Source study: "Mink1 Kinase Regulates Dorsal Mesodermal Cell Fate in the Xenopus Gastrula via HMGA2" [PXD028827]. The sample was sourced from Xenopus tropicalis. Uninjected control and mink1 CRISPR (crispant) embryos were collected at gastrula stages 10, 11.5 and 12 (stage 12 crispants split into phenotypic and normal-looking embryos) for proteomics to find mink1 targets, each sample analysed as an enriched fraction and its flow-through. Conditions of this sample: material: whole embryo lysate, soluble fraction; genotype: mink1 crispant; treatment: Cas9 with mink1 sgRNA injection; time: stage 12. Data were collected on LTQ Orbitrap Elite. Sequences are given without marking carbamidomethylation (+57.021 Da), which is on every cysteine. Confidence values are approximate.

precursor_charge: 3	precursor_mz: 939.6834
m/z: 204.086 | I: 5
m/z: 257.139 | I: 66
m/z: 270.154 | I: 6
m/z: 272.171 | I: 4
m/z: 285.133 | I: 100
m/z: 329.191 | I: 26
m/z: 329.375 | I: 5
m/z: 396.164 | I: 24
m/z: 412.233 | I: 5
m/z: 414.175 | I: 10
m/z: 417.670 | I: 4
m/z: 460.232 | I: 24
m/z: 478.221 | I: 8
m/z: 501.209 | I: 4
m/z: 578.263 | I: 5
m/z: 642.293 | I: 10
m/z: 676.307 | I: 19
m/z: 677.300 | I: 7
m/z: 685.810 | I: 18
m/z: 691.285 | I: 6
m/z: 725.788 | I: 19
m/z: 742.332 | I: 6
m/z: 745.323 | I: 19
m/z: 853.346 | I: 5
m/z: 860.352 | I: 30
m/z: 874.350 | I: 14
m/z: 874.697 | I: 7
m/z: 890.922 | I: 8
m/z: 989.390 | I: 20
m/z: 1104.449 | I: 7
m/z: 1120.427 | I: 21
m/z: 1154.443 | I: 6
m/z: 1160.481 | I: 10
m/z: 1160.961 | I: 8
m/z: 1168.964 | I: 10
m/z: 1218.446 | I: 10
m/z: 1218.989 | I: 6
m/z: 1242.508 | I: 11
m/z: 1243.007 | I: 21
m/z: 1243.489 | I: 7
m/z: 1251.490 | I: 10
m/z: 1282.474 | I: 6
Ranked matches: {"HFESTGRAS[Phospho]AEGASMMEDS[Phospho]SEMGPR": "tentative", "HFEST[Phospho]GRASAEGASMMEDS[Phospho]SEMGPR": "doubtful", "HFES[Phospho]TGRASAEGASMMEDS[Phospho]SEMGPR": "doubtful"}
Neutral mass: 2816.028 Da
Assigned peaks (top candidate): a2 257.139, y2 272.171, b2 285.133, y3 329.191, b3-H2O 396.164, b3 414.175, y4 460.232, b9-H3PO4^2 478.221, b4 501.209, b11-H3PO4^2 578.263, b13-H3PO4^2 642.293, y6 676.307, y6+i 677.300, b14-H3PO4^2 685.810, b13^2 691.285, b14-H2O^2 725.788, y7-H3PO4 745.323, y8-H3PO4 860.352, y9-H3PO4 989.390, y10-H3PO4 1120.427, y11-H3PO4 1251.490